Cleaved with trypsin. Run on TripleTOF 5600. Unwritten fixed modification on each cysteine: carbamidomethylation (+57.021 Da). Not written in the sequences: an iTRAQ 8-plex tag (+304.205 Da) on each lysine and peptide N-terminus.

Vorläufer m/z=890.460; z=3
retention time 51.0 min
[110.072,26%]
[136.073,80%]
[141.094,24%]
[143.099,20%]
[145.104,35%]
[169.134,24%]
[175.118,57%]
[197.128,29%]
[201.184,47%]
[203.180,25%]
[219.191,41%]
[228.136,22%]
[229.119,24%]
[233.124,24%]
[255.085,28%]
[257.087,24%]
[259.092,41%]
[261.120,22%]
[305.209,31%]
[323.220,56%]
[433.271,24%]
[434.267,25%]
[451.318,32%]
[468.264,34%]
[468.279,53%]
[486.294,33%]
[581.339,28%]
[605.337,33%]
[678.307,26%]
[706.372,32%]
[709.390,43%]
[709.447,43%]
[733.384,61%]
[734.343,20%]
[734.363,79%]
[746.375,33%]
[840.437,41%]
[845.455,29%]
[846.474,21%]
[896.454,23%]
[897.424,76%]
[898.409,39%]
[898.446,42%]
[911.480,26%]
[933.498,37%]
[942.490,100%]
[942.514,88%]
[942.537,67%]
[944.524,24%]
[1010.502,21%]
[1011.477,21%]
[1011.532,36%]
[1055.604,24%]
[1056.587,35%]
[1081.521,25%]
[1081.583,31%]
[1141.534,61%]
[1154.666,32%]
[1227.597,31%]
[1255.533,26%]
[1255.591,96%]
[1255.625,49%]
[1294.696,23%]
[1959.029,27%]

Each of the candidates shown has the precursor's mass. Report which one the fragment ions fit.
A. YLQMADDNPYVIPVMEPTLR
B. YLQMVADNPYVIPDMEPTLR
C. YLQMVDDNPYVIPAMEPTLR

A
b and y ions matched in the spectrum: 11 for A, 4 for B and 4 for C.

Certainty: very strong, 99%
Matched peaks: 136.073 [immonium Y] | 175.118 [y1] | 468.279 [b1] | 486.294 [y4] | 746.375 [y6] | 845.455 [y7] | 911.480 [b5] | 942.514 [y8] | 1055.604 [y9] | 1141.534 [b7] | 1154.666 [y10] | 1227.597 [a8] | 1255.591 [b8]